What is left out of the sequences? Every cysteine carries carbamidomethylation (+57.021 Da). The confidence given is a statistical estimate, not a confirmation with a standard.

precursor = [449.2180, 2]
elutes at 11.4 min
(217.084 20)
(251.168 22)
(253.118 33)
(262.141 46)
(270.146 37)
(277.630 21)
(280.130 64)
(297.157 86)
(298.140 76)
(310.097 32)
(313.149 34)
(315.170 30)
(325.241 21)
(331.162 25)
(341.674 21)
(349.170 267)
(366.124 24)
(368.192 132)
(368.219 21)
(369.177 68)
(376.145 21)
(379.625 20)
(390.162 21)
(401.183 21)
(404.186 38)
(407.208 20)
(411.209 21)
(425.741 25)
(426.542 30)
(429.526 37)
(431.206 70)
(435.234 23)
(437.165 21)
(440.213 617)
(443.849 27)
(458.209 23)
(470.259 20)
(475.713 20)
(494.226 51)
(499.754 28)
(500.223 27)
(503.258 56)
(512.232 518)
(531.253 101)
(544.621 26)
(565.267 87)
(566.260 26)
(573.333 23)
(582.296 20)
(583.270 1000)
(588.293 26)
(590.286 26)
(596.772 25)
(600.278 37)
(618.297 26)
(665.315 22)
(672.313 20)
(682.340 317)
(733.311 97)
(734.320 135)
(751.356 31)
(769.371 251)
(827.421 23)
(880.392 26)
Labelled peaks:
- 262.14: y2+ +DK
- 349.17: y3+ +S
- 512.23: y4+ +Y
- 583.27: y5+ +A
- 682.34: y6+ +V
- 341.67: y6++
- 769.37: y7+ +S
- 315.17: b3+ +QSV
- 331.16: y3-H2O+
- 494.23: y4-H2O+
- 565.27: y5-H2O+
- 665.32: y6-NH3+
- 751.36: y7-H2O+
- 297.16: b3-H2O+
- 298.14: b3-NH3+
- 368.19: b4-H2O+
- 369.18: b4-NH3+
- 531.25: b5-H2O+
- 618.30: b6-H2O+
- 733.31: b7-H2O+
- 440.21: precursor-H2O++
- 437.17: AYSD internal
Assignment: QSVAYSDK [99%]
Chemical formula: C38H60N10O15
Precursor error: -2.8 ppm
Explained intensity: 75%
Bond coverage: 6 of 7
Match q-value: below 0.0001
Stretches of unproven order: D7-K8

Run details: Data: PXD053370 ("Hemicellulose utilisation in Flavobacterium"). The sample was sourced from Flavobacterium sp. F52. Cultures harvested at mid-late growth, lysed by boiling in LDS buffer, single SDS-PAGE gel band excised, reduced/alkylated, trypsin digested; nanoLC-ESI-MS/MS on Orbitrap Fusion, 60 min gradient, 25 cm column; MaxQuant LFQ. Sample details: strain: DSM2064 (UW101); material: whole cells; medium: minimal A medium with glucose. Digestion: trypsin. The instrument in this experiment was Orbitrap Fusion.